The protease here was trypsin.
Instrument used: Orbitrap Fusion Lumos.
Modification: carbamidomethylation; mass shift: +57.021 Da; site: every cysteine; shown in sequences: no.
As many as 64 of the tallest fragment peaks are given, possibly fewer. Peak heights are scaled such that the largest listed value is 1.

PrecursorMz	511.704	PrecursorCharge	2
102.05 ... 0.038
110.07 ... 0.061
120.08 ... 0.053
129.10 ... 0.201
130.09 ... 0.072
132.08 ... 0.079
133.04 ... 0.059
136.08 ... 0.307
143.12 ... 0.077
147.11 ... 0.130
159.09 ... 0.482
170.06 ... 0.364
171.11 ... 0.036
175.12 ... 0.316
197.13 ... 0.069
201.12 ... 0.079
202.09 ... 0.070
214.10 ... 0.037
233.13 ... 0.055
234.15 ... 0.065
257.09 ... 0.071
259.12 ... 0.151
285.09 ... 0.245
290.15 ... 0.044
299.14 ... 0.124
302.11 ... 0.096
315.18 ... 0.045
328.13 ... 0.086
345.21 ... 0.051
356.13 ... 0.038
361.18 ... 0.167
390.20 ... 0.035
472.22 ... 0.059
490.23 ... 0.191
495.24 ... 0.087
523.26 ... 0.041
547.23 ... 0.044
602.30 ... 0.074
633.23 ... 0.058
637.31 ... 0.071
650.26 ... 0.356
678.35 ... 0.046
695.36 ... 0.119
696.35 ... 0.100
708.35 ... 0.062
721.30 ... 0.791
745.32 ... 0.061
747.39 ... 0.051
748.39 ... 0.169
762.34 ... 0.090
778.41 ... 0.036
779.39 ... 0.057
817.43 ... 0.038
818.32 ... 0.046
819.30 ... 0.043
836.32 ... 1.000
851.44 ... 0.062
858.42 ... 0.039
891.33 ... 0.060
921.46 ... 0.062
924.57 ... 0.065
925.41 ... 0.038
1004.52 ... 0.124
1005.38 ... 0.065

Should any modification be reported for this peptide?
None to report.

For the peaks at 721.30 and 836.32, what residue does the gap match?
The match is aspartate (D): gap 115.02, residue mass 115.03.

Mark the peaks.
102.05 [E immonium], 133.04 [C(cam) immonium], 159.09 [W immonium], 175.12 [y1], 290.15 [y2], 302.11 [b2], 361.18 [y3], 472.22 [y4-H2O], 490.23 [y4], 633.23 [y5-NH3], 650.26 [y5], 721.30 [y6], 818.32 [y7-H2O], 819.30 [y7-NH3], 836.32 [y7]

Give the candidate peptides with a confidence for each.
1) WDACEADR 99%

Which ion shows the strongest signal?
m/z 836.32: y7, the last 7 residues (DACEADR), charge 1+.